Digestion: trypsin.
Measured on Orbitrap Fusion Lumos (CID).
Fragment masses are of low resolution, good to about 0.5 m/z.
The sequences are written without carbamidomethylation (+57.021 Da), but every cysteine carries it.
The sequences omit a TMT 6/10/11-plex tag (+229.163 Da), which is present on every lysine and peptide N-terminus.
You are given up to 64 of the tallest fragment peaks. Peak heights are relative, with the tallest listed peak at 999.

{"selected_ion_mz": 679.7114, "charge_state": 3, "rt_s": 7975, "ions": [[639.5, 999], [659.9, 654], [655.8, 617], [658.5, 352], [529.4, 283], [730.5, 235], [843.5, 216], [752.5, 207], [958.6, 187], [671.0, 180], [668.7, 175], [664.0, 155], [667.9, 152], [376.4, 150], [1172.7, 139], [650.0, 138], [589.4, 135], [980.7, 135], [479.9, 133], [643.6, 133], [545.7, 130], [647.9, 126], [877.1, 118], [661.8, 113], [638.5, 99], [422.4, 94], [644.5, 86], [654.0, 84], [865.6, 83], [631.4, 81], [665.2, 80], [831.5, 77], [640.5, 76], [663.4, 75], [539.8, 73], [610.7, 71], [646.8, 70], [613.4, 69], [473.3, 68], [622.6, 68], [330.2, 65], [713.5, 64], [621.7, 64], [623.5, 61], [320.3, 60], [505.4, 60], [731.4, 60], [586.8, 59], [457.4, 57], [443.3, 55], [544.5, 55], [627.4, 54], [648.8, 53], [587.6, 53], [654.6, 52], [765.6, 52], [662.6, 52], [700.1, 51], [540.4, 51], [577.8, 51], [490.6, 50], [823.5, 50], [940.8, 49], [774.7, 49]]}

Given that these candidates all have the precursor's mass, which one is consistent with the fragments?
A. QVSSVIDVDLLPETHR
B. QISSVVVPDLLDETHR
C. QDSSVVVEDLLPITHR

Chosen: A (QVSSVIDVDLLPETHR). Matching b and y ions: 16 for A, 1 for B and 3 for C.

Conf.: 99%
Peak identities:
* 320.3 = y5++
* 330.2 = a1
* 422.4 = b6++
* 457.4 = b2
* 479.9 = b7++
* 529.4 = b8++
* 540.4 = y9++
* 544.5 = b3
* 586.8 = b9++
* 613.4 = b4-H2O
* 631.4 = b4
* 639.5 = y5
* 640.5 = y5 M+1
* 643.6 = b10++
* 654.6 = y11++
* 700.1 = b11++
* 713.5 = b5-NH3
* 730.5 = b5
* 731.4 = b5 M+1
* 752.5 = y6
* 843.5 = b6
* 865.6 = y7
* 958.6 = b7
* 980.7 = y8
* 1172.7 = b9